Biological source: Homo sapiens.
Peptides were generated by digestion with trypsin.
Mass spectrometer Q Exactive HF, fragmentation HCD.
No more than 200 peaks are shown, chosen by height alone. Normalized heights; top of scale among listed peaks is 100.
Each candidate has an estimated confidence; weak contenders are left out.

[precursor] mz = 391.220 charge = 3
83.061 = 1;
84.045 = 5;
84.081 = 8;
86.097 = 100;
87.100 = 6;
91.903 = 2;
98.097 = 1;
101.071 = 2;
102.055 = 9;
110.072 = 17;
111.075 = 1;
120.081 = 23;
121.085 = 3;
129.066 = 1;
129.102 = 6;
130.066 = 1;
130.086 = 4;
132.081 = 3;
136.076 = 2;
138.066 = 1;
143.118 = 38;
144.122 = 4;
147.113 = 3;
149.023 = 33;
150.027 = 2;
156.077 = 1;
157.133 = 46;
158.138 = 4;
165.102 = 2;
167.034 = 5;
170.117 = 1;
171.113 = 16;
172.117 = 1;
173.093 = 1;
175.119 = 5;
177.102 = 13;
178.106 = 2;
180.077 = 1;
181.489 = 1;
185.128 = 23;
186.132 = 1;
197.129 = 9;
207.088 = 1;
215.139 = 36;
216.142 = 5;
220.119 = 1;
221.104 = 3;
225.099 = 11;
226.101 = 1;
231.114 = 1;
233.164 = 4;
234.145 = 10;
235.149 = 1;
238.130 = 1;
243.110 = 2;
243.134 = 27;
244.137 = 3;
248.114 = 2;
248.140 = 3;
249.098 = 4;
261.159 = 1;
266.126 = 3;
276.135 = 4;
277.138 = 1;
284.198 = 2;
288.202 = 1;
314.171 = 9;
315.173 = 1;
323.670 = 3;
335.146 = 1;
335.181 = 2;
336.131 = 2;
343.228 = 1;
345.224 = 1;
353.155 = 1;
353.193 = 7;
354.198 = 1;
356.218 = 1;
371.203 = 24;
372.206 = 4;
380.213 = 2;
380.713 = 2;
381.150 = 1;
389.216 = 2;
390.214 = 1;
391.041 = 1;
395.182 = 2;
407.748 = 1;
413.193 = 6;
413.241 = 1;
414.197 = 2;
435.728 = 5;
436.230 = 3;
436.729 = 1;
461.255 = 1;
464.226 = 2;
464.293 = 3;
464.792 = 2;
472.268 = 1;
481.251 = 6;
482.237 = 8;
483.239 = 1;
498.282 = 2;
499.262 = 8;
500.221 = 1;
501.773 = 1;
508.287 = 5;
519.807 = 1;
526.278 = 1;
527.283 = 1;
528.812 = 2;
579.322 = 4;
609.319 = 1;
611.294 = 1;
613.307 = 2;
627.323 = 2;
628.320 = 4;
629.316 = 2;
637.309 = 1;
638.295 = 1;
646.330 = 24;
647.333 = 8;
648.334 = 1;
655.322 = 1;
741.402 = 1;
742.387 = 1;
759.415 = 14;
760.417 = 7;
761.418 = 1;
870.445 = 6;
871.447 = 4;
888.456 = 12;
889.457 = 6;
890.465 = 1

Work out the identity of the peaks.
y1 (147.113) | y2 (234.145) | y3 (371.203) | y4 (499.262) | y5 (646.330) | y5 2+ (323.670) | y6 (759.415) | y6 2+ (380.213) | y7 (888.456) | b2 (171.113) | b3 (284.198) | b4 (413.241) | y1-H2O (129.102) | y1-NH3 (130.086) | y3-H2O (353.193) | y3-H2O 2+ (177.102) | y4-H2O (481.251) | y4-NH3 (482.237) | y5-H2O (628.320) | y6-H2O (741.402) | y6-NH3 (742.387) | y7-H2O (870.445) | y7-H2O 2+ (435.728) | a2 (143.118) | internal-AL-CO (157.133) | internal-AL (185.128) | internal-HS-H2O (207.088) | internal-LE-CO (215.139) | internal-HS (225.099) | internal-IF-CO (233.164) | internal-QH-CO (238.130) | internal-LE (243.134) | internal-FQ-CO (248.140) | internal-IF (261.159) | internal-QH (266.126) | internal-FQ (276.135) | internal-ALE (314.171) | internal-QHS-H2O (335.146) | internal-QHS (353.155) | internal-LEI (356.218) | internal-IFQ (389.216) | internal-FQH (413.193) | internal-FQHS (500.221) | internal-IFQH (526.278) | Imm-E-H2O (84.045) | Imm-K-NH3 (84.081) | Imm-L/I (86.097) | Imm-Q (101.071) | Imm-E (102.055) | Imm-H (110.072) | Imm-F (120.081) | Imm-L/I isotope (87.100) | Imm-H isotope (111.075) | Imm-F isotope (121.085) | a2 isotope (144.122) | internal-AL-CO isotope (158.138) | b2 isotope (172.117) | internal-AL isotope (186.132) | internal-LE-CO isotope (216.142) | internal-HS isotope (226.101) | y2 isotope (235.149) | internal-LE isotope (244.137) | internal-FQ isotope (277.138) | internal-ALE isotope (315.173) | y3-H2O isotope (354.198) | y3 isotope (372.206) | internal-FQH isotope (414.197) | y7-H2O 2+ isotope (436.230) | y7-H2O 2+ 2nd isotope (436.729) | y4-NH3 isotope (483.239) | internal-IFQH isotope (527.283) | y5 isotope (647.333) | y5 2nd isotope (648.334) | y6 isotope (760.417) | y6 2nd isotope (761.418) | y7-H2O isotope (871.447) | y7 isotope (889.457) | y7 2nd isotope (890.465)

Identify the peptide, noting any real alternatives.
VALEIFQHSK
Confidence: almost certain, 99%

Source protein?
Large ribosomal subunit protein mL39 (MRPL39, Q9NYK5), residues 225 to 234.

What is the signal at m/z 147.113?
You are looking at y1 at m/z 147.113, which corresponds to the last residue (K), charge 1+.